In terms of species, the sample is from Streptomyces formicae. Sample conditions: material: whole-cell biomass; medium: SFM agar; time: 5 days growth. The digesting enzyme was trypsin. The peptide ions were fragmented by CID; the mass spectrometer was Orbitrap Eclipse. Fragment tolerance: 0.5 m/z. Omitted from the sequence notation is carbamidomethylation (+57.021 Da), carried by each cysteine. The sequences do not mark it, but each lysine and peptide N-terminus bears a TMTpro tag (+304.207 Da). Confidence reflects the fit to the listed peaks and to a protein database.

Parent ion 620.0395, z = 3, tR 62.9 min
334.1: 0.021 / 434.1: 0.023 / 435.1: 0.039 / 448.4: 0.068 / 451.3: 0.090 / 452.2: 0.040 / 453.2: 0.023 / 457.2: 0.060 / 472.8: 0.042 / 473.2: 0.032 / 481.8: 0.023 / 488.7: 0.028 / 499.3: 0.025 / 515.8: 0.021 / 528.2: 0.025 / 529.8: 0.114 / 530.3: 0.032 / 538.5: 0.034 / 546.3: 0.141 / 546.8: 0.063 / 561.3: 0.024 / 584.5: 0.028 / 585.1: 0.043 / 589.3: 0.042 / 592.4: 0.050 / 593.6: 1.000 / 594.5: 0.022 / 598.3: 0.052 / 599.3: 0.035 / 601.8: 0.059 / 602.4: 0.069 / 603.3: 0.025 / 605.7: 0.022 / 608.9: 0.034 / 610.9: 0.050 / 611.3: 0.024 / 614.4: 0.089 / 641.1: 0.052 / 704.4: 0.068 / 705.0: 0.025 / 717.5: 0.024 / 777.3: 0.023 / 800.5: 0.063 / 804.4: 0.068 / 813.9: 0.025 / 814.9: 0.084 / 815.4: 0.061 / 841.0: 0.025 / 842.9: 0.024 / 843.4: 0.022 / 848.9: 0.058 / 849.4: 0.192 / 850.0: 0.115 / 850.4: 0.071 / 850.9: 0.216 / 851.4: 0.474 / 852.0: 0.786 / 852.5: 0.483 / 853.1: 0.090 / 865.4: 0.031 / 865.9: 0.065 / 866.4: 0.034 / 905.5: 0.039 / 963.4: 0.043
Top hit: KGTYWYK
Certainty: 90%
Calculated monoisotopic mass: 1857.0970 Da
Mass error: -0.2 ppm
Share of listed intensity explained: 7%
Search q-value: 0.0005
Source protein: Putative secreted protease (KY5_3060c, A0A291Q939)
Location: 760-766
Neutral mass: 1857.097 Da
Identified fragments:
334.1: 0.021 = unassigned / 434.1: 0.023 = unassigned / 435.1: 0.039 = unassigned / 448.4: 0.068 = unassigned / 451.3: 0.090 = y(1)+ / 452.2: 0.040 = unassigned / 453.2: 0.023 = unassigned / 457.2: 0.060 = unassigned / 472.8: 0.042 = unassigned / 473.2: 0.032 = unassigned / 481.8: 0.023 = unassigned / 488.7: 0.028 = unassigned / 499.3: 0.025 = unassigned / 515.8: 0.021 = unassigned / 528.2: 0.025 = unassigned / 529.8: 0.114 = b(4)++ / 530.3: 0.032 = unassigned / 538.5: 0.034 = unassigned / 546.3: 0.141 = unassigned / 546.8: 0.063 = unassigned / 561.3: 0.024 = unassigned / 584.5: 0.028 = unassigned / 585.1: 0.043 = unassigned / 589.3: 0.042 = unassigned / 592.4: 0.050 = unassigned / 593.6: 1.000 = unassigned / 594.5: 0.022 = unassigned / 598.3: 0.052 = unassigned / 599.3: 0.035 = unassigned / 601.8: 0.059 = unassigned / 602.4: 0.069 = unassigned / 603.3: 0.025 = unassigned / 605.7: 0.022 = unassigned / 608.9: 0.034 = unassigned / 610.9: 0.050 = unassigned / 611.3: 0.024 = unassigned / 614.4: 0.089 = y(2)+ / 641.1: 0.052 = unassigned / 704.4: 0.068 = unassigned / 705.0: 0.025 = unassigned / 717.5: 0.024 = unassigned / 777.3: 0.023 = unassigned / 800.5: 0.063 = y(3)+ / 804.4: 0.068 = unassigned / 813.9: 0.025 = unassigned / 814.9: 0.084 = unassigned / 815.4: 0.061 = unassigned / 841.0: 0.025 = unassigned / 842.9: 0.024 = unassigned / 843.4: 0.022 = unassigned / 848.9: 0.058 = unassigned / 849.4: 0.192 = unassigned / 850.0: 0.115 = unassigned / 850.4: 0.071 = unassigned / 850.9: 0.216 = unassigned / 851.4: 0.474 = unassigned / 852.0: 0.786 = unassigned / 852.5: 0.483 = unassigned / 853.1: 0.090 = unassigned / 865.4: 0.031 = unassigned / 865.9: 0.065 = unassigned / 866.4: 0.034 = unassigned / 905.5: 0.039 = unassigned / 963.4: 0.043 = y(4)+